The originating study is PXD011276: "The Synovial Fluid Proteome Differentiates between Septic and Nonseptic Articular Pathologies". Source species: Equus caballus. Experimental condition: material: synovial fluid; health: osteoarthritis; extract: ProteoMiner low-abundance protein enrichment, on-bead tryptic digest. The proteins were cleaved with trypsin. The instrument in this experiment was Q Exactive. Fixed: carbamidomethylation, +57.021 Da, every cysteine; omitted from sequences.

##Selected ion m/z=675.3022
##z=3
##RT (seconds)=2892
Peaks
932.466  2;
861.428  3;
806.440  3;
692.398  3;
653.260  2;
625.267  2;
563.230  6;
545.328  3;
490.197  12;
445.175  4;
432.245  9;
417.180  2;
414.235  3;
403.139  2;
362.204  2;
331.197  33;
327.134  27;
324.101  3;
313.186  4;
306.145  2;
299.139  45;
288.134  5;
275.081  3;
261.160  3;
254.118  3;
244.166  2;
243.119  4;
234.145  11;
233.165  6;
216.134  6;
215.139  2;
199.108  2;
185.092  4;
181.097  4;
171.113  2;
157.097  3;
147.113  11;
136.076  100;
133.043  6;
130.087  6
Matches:
  YYYYYCNQNFLTPSK	99%
Formula: C96H126N20O27S; Theoretical neutral mass: 2022.8822 Da; Share of listed intensity explained: 90%
Interpreted peaks:
130.087 y1-NH3
133.043 immonium C(cam)
136.076 immonium Y
147.113 y1
157.097 y3-H2O^2+
171.113 int(TP-CO)
181.097 int(TP-H2O)
185.092 int(PS)
199.108 int(TP)
215.139 int(LT)
216.134 y2-H2O
233.165 int(FL-CO)
234.145 y2
261.160 int(FL)
275.081 int(CN)
299.139 a2
313.186 y3-H2O
324.101 int(YC)
327.134 b2
331.197 y3
403.139 int(CNQ)
414.235 y4-H2O
432.245 y4
490.197 b3
545.328 y5
625.267 a4
653.260 b4
692.398 y6
806.440 y7